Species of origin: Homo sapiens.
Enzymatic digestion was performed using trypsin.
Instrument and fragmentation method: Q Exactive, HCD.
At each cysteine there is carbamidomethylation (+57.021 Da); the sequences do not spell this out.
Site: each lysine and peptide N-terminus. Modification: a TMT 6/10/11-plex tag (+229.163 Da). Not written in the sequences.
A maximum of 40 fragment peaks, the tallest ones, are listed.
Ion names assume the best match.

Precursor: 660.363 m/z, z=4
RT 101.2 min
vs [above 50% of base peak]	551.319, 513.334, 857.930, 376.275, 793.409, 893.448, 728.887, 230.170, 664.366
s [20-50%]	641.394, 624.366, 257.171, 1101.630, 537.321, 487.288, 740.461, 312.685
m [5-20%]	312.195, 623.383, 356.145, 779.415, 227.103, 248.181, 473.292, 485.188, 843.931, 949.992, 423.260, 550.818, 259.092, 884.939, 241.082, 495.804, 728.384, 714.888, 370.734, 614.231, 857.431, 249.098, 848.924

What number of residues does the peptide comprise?
Number of residues: 16.

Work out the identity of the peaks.
* 376.275 = y1
* 513.334 = y2
* 257.171 = y2++
* 641.394 = y3
* 740.461 = y4
* 370.734 = y4++
* 423.260 = b3++
* 487.288 = b4++
* 1101.630 = b5
* 551.319 = b5++
* 664.366 = b7++
* 728.887 = b8++
* 793.409 = b9++
* 857.930 = b10++
* 893.448 = b11++
* 949.992 = b12++
* 623.383 = y3-H2O
* 624.366 = y3-NH3
* 312.685 = y3-NH3++
* 848.924 = b10-H2O++
* 884.939 = b11-NH3++
* 227.103 = int PE
* 241.082 = int EE-H2O
* 259.092 = int EE
* 356.145 = int PEE
* 485.188 = int PEEE
* 614.231 = int PEEEE
* 230.170 = cleaved tag

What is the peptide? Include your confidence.
KEEQQPEEEEALVQHK
Match confidence: confident, 99%

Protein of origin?
WD repeat-containing protein 91 (WDR91, A4D1P6), residues 211 to 226.

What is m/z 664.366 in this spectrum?
You are looking at b7++ at m/z 664.366, which corresponds to the first 7 residues (KEEQQPE), charge 2+.

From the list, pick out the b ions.
b3, b4, b5, b7, b8, b9, b10, b11 and b12.

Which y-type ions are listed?
y1, y2, y3 and y4.